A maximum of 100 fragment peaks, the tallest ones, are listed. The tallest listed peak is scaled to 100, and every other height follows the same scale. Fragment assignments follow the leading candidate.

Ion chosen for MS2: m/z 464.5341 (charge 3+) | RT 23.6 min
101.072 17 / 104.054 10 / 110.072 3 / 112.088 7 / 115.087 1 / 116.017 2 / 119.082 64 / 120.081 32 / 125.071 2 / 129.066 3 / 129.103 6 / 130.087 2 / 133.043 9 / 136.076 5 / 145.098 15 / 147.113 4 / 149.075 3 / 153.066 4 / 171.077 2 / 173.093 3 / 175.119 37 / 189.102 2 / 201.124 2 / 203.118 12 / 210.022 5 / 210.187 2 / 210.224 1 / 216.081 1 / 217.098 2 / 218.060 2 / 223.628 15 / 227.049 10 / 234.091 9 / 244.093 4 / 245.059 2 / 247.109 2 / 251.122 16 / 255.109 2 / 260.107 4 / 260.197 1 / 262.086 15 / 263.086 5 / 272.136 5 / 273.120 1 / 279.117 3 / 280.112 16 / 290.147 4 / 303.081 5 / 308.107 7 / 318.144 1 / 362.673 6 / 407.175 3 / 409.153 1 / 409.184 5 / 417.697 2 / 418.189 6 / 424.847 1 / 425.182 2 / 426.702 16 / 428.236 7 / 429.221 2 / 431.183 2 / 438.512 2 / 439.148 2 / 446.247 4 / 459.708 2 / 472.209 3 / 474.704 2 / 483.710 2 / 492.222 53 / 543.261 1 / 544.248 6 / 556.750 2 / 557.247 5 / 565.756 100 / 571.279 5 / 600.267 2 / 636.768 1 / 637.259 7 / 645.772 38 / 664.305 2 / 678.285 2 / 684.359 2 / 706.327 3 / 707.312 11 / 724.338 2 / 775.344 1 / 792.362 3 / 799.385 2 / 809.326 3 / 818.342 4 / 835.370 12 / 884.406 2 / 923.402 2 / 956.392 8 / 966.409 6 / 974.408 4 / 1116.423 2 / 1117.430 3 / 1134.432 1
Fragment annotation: y1 (175.119), y2 (290.147), y3 (446.247), y3(2+) (223.628), y5 (724.338), y5(2+) (362.673), y6(2+) (426.702), y7(2+) (492.222), y8(2+) (565.756), y9(2+) (645.772), b2 (262.086), b3 (409.153), y2-H2O (272.136), y2-NH3 (273.120), y3-H2O (428.236), y3-NH3 (429.221), y4-H2O (543.261), y4-NH3 (544.248), y5-H2O (706.327), y5-NH3 (707.312), y6-NH3 (835.370), y6-H2O(2+) (417.697), y6-NH3(2+) (418.189), y7-NH3 (966.409), y7-NH3(2+) (483.710), y8-H2O(2+) (556.750), y8-NH3(2+) (557.247), y9-H2O(2+) (636.768), y9-NH3(2+) (637.259), a2 (234.091), FM-CO internal (251.122), MQ internal (260.107), FM internal (279.117), C(+57.02)F-CO internal (280.112), C(+57.02)F internal (308.107), FMQ internal (407.175), C(+57.02)FM internal (439.148), Q immonium (101.072), M immonium (104.054), R-NH3 immonium (112.088), F immonium (120.081), C(cam) immonium (133.043), Y immonium (136.076)
Hits:
#1 TC(+57.02)FMQYDRDR [0.99]
Error: +3.3 ppm | Matched intensity: 68% | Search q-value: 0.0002

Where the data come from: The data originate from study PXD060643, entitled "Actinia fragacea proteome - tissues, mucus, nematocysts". This one is from Actinia fragacea. Sample conditions: extract: SDT buffer protein extract, trypsin digest. The proteins underwent trypsin digestion. These are HCD spectra acquired on Q Exactive HF.